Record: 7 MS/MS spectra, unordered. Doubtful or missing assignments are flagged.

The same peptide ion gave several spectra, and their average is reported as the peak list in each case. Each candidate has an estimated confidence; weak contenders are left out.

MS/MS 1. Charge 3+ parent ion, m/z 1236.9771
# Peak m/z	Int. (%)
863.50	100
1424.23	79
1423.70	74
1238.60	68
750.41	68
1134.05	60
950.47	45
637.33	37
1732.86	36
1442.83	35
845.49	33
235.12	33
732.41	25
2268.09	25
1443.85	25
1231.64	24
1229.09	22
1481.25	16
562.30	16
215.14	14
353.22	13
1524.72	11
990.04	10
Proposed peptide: ELLSHGLLPGVVQVPHN[Deamidated]GQPIVLMNDAQTTGGYPR
Assignment confidence: low, 60%
Explained peaks:
y(9): 950.47
y(13): 1423.70
y(16): 1732.86
y(21) 2+: 1134.05
b(6): 637.33
b(7): 750.41
b(8): 863.50
b(14): 1442.83
y(23)-H2O 2+: 1238.60
b(5)-H2O: 562.30
b(7)-H2O: 732.41
b(8)-H2O: 845.49
a(2): 215.14
internal PH: 235.12
internal PGVV: 353.22
b(14) isotope: 1443.85

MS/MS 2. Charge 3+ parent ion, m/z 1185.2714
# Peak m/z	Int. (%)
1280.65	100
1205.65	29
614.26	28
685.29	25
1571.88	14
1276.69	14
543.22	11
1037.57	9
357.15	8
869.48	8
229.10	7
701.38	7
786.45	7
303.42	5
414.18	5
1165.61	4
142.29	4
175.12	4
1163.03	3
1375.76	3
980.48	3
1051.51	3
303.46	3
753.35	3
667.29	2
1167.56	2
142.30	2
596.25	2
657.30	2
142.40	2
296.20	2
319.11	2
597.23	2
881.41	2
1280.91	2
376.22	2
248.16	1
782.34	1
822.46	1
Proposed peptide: DN[Deamidated]GMLSLGVSYRFGQGEVAPVVAPAPAPAPEVQTK
Assignment confidence: fairly high, 90%
Elemental formula: C158H249N41O50S
Explained peaks:
y(2): 248.16
y(3): 376.22
y(6): 701.38
y(8): 869.48
y(10): 1037.57
y(12): 1205.65
y(13): 1276.69
y(14): 1375.76
y(16): 1571.88
y(16) 2+: 786.45
internal PVV: 296.20

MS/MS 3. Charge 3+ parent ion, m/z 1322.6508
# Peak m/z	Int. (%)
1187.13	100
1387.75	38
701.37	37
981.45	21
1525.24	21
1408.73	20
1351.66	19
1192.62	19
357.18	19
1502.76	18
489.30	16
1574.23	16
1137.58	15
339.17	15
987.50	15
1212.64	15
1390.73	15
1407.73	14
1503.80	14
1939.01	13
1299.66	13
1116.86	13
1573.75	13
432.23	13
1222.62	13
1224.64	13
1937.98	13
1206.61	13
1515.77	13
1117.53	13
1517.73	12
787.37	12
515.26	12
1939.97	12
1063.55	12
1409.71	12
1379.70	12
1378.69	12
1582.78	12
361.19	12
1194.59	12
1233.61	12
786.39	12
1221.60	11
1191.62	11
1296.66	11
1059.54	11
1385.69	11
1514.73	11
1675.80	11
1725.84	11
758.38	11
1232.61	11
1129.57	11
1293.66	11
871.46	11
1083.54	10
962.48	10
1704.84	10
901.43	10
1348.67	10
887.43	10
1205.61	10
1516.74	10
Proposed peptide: ELNVYNALPTLFLSNDHTGSSELC[Carbamidomethyl]TLFLDPDWRK
Assignment confidence: low, 60%
Explained peaks:
y(3): 489.30
y(5): 701.37
y(16) 2+: 962.48
y(26) 2+: 1525.24
b(3): 357.18
b(21) 2+: 1137.58
y(8)-NH3: 1059.54
y(13)-NH3: 1675.80
y(26)-NH3 2+: 1516.74
b(3)-H2O: 339.17
b(7)-H2O: 786.39
b(7)-NH3: 787.37

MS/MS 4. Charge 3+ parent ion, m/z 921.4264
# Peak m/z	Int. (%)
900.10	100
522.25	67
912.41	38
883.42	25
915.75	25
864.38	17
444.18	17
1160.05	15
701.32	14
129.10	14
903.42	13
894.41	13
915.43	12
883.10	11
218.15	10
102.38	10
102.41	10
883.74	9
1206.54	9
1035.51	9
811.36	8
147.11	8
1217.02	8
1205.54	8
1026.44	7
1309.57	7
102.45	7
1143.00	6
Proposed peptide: DRGDLRQSN[Deamidated]GETAPNDESINNM[Oxidation]LAK
Assignment confidence: fairly high, 90%
Elemental formula: C109H180N36O46S
Explained peaks:
y(1): 147.11
y(2): 218.15
y(9): 1035.51
y(21) 2+: 1160.05
y(24) 3+: 883.10
b(4): 444.18
b(9) 2+: 522.25
b(13) 2+: 701.32
b(16) 2+: 864.38
b(21) 2+: 1143.00
y(1)-H2O: 129.10
prec-CH4SO 3+: 900.10
prec-NH3 3+: 915.75
y(24) 3+ isotope: 883.42

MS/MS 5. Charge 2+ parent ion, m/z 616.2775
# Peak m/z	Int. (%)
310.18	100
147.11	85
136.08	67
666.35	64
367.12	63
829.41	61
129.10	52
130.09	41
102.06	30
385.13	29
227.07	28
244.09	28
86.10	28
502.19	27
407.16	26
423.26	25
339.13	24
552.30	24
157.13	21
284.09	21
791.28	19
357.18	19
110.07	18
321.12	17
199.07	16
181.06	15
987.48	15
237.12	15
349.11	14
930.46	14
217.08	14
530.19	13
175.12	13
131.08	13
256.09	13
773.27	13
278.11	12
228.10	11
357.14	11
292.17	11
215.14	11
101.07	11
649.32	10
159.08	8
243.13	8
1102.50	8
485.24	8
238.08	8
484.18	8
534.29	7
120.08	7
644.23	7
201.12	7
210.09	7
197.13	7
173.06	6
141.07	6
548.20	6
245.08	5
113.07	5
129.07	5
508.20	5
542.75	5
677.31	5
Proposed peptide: EN[Deamidated]GTYNEIYK
Assignment confidence: high, 99%
Elemental formula: C54H78N12O21 | Protein match: Glutamine-binding periplasmic protein (glnH, P0AEQ3) | Residues: 231-240 | Organism: Escherichia coli
Explained peaks:
y(1): 147.11
y(2): 310.18
y(3): 423.26
y(4): 552.30
y(5): 666.35
y(6): 829.41
y(7): 930.46
y(8): 987.48
y(9): 1102.50
b(2): 245.08
y(1)-H2O: 129.10
y(1)-NH3: 130.09
y(2)-H2O: 292.17
y(4)-H2O: 534.29
y(5)-NH3: 649.32
y(8)-H2O 2+: 485.24
y(9)-H2O 2+: 542.75
b(2)-H2O: 227.07
b(3)-H2O: 284.09
b(4)-H2O: 385.13
b(5)-H2O: 548.20
b(7)-H2O: 791.28
a(1): 102.06
a(2): 217.08
internal GT-CO: 131.08
internal GT-H2O: 141.07
internal GT: 159.08
internal N[Deamidated]G: 173.06
internal EI-CO: 215.14
internal EI: 243.13
internal NE: 244.09
internal YN: 278.11
internal NEI: 357.18
internal YNE: 407.16
internal TYNE: 508.20
imm L/I: 86.10
imm Y: 136.08

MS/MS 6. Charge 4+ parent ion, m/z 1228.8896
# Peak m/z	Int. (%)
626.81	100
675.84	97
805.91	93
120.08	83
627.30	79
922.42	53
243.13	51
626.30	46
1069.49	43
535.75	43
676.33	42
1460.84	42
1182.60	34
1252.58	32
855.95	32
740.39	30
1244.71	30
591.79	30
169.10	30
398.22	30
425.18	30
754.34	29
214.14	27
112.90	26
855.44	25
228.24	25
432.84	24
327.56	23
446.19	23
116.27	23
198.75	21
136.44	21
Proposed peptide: DTHALSEPAFISVLEVLAAN[Deamidated]GVDVIVQENNGFTPTPAVSNAILVHNK
Assignment confidence: very low, 30%
Competing matches: DTHALSEPAFISVLEVLAANGVDVIVQENN[Deamidated]GFTPTPAVSNAILVHNK - very low, 25%; DTHALSEPAFISVLEVLAANGVDVIVQEN[Deamidated]NGFTPTPAVSNAILVHNK - very low, 5%
Explained peaks, assuming the first:
y(3): 398.22
y(14): 1460.84
b(4): 425.18
b(7): 754.34
b(9): 922.42
b(10): 1069.49
b(11): 1182.60
b(11) 2+: 591.79
b(15) 2+: 805.91
b(16) 2+: 855.44
y(12)-H2O: 1244.71
b(12)-H2O 2+: 626.30
b(13)-H2O 2+: 675.84
internal PA: 169.10
internal LE: 243.13
imm F: 120.08
b(13)-H2O 2+ isotope: 676.33
b(16) 2+ isotope: 855.95

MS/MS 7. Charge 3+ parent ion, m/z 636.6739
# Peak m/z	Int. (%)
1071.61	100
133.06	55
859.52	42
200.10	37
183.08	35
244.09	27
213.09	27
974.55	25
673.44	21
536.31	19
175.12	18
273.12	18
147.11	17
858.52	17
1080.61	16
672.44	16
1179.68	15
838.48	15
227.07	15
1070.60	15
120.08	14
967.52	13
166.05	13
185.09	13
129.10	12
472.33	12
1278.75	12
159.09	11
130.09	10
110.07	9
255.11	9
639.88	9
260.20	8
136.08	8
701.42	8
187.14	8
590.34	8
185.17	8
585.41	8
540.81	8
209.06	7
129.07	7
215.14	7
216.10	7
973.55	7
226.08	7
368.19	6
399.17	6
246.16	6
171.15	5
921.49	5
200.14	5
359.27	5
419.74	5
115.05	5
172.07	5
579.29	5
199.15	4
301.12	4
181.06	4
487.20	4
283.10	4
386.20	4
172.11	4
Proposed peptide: DQGN[Deamidated]TIVVIEHNLDVIK
Assignment confidence: high, 99%
Elemental formula: C83H138N22O29 | Protein match: UvrABC system protein A (uvrA, P0A698) | Residues: 880-896 | Organism: Escherichia coli
Explained peaks:
y(1): 147.11
y(2): 260.20
y(3): 359.27
y(6): 701.42
y(7): 838.48
y(7) 2+: 419.74
y(8): 967.52
y(9): 1080.61
y(9) 2+: 540.81
y(10): 1179.68
y(10) 2+: 590.34
y(11): 1278.75
y(11) 2+: 639.88
b(2): 244.09
b(3): 301.12
y(1)-H2O: 129.10
y(1)-NH3: 130.09
b(2)-H2O: 226.08
b(2)-NH3: 227.07
b(3)-H2O: 283.10
a(2): 216.10
a(3): 273.12
imm H: 110.07

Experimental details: Organism: Escherichia coli. The fragments were produced by HCD.